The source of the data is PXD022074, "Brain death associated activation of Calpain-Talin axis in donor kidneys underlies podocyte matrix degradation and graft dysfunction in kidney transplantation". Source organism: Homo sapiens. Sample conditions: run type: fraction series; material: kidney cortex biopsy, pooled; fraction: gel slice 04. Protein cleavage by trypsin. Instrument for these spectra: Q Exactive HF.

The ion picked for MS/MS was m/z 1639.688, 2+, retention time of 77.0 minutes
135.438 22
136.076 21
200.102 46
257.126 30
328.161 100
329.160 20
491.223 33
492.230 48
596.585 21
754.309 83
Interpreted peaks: 492.23 = y4 | 754.31 = y6 | 200.10 = b2 | 328.16 = b3 | 491.22 = b4 | 257.13 = QQ internal | 136.08 = imm Y
Call: AQQYYFDAAEAEAWMSEQELYMMSEEK [0.60]
Neutral mass: 3277.361 Da